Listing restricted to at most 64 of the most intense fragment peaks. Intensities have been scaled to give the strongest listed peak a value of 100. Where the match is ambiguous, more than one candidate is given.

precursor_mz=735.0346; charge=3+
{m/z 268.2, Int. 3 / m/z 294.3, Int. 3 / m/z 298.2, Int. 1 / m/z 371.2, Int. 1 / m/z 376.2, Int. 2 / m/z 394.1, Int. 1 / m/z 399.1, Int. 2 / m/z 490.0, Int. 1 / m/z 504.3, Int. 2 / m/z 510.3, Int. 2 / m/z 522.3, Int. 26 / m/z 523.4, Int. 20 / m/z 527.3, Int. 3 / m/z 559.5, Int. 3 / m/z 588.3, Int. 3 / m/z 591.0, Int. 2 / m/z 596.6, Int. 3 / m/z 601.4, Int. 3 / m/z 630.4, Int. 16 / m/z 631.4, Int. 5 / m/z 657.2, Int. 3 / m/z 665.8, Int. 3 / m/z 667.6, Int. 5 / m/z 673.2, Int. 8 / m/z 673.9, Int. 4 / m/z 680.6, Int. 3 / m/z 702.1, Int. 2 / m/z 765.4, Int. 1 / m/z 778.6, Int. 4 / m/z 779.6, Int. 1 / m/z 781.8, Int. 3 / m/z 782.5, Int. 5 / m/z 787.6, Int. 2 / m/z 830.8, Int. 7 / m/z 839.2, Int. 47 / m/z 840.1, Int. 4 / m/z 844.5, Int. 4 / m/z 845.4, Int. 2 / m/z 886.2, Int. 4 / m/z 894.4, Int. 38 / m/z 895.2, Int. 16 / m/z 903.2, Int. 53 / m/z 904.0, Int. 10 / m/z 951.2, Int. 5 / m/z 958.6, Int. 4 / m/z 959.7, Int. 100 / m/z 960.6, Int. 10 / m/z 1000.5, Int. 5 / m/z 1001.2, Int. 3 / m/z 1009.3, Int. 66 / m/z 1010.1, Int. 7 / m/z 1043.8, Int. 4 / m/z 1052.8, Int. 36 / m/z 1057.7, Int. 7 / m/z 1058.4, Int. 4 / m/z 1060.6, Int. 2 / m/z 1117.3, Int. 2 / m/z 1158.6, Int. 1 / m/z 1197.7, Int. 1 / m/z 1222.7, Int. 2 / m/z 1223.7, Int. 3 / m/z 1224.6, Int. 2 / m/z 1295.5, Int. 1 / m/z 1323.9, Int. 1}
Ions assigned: 268.2 is b3-H2O, 399.1 is b4, 510.3 is b5-NH3, 527.3 is b5, 601.4 is y11^2+, 630.4 is y6, 631.4 is y6 isotope, 665.8 is y12^2+, 673.2 is y18^3+, 680.6 is b12^2+, 781.8 is y14^2+, 787.6 is b14^2+, 839.2 is y15^2+, 844.5 is y8, 845.4 is y8 isotope, 894.4 is y16-H2O^2+ or y16-NH3^2+, 903.2 is y16^2+, 958.6 is y9, 959.7 is y17^2+, 1009.3 is y18^2+, 1052.8 is y19^2+
Candidate sequences:
1. VSVLQNCEEDKNDVAEALVK (99%)
Modified residues: none | Monoisotopic mass: 2202.0838 Da | Source protein: Probable RNA-binding protein YqeI (yqeI, P54454) | Position in protein: 48-67 | Protein's organism: Bacillus subtilis | Precursor neutral mass: 2202.082 Da

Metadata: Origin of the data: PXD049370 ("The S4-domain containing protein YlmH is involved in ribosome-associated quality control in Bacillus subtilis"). The sample was prepared from Bacillus subtilis subsp. subtilis str. 168. Sample conditions: strain: 168; material: cells; medium: LB; extract: anti-FLAG affinity pull-down, in-gel tryptic digest. Enzyme: trypsin. Acquisition instrument: Q Exactive Plus. The fragment scans are low resolution (about ±0.5 m/z).